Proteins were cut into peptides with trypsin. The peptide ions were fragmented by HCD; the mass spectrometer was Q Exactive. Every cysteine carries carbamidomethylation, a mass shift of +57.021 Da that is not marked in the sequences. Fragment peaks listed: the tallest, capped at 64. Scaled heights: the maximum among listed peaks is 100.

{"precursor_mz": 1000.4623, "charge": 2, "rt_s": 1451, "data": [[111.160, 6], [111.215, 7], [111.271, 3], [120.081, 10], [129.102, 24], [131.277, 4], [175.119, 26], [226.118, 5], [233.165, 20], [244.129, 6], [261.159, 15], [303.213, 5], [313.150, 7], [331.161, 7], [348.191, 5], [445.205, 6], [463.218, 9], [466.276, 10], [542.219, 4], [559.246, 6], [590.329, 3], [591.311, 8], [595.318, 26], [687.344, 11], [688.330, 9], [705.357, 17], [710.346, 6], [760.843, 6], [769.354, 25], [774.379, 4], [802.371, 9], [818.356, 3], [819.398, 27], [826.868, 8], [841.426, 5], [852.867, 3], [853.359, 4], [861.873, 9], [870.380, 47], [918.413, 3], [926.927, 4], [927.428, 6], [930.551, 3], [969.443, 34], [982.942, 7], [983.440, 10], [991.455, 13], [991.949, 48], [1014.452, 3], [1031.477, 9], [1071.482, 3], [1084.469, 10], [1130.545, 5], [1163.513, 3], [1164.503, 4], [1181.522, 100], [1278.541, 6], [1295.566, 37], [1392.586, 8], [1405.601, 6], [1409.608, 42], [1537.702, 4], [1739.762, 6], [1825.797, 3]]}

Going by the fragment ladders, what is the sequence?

The precursor, m/z 1000.4623 with charge state 2+, has neutral mass 1998.910 Da.

y series, reading in from the C-terminus, initial value water plus a proton (19.018):
y1 175.119: +156.101 = R
y2 303.213: +128.094 = K
y3 466.276: +163.063 = Y
y4 595.318: +129.042 = E
y5 710.346: +115.028 = D
y6 870.380: +160.034 = C(+57.02)
y7 969.443: +99.063 = V
y8 1084.469: +115.026 = D
y9 1181.522: +97.053 = P
y10 1295.566: +114.044 = N
y11 1409.608: +114.042 = N
y12 1537.702: +128.094 = K
y14 1739.762: +202.060 = possibly A + M, or D + S
Remainder from the last y ion to MH+: 260.16 = possibly F + L/I

b ions in order from the N-terminus, measured from a proton (1.007):
b2 261.159: +260.152 = possibly F + L/I
b3 348.191: +87.032 = S
b4 463.218: +115.027 = D
b5 591.311: +128.093 = K
b6 705.357: +114.046 = N
b7 819.398: +114.041 = N
b9 1031.477: +212.079 = possibly D + P
b10 1130.545: +99.068 = V
b12 1405.601: +275.056 = possibly C(+57.02) + D
b? 1825.797: +420.196 = residues not identified by this step
MH+ - H2O - last b ion: 156.11 = R

The steps fix [gap 260.152]SDKNNPDVCDEYKR, where a mass stands for residues that they leave open.

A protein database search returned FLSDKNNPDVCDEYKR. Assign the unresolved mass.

The gap of 260.152 is FL, calculated 260.152.
The peptide's calculated mass is 1998.911 Da.

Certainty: high
Fragment annotation:
- 120.081: imm F
- 175.119: y(1)
- 233.165: a(2)
- 244.129: int(DK)
- 261.159: b(2)
- 303.213: y(2)
- 313.150: int(SDK-H2O)
- 331.161: int(SDK)
- 348.191: b(3)
- 445.205: b(4)-H2O
- 463.218: b(4)
- 466.276: y(3)
- 591.311: b(5)
- 595.318: y(4)
- 687.344: b(6)-H2O
- 688.330: b(6)-NH3
- 705.357: b(6)
- 710.346: y(5)
- 760.843: y(12)-NH3 2+
- 769.354: y(12) 2+
- 802.371: b(7)-NH3
- 818.356: y(13)-NH3 2+
- 819.398: b(7)
- 826.868: y(13) 2+
- 861.873: y(14)-NH3 2+
- 870.380: y(6)
- 918.413: y(15)-NH3 2+
- 926.927: y(15) 2+
- 927.428: y(15) 2+ iso1
- 969.443: y(7)
- 991.455: prec-H2O 2+
- 991.949: prec-NH3 2+
- 1014.452: b(9)-NH3
- 1031.477: b(9)
- 1084.469: y(8)
- 1130.545: b(10)
- 1163.513: y(9)-H2O
- 1164.503: y(9)-NH3
- 1181.522: y(9)
- 1278.541: y(10)-NH3
- 1295.566: y(10)
- 1392.586: y(11)-NH3
- 1405.601: b(12)
- 1409.608: y(11)
- 1537.702: y(12)
- 1739.762: y(14)
- 1825.797: b(15)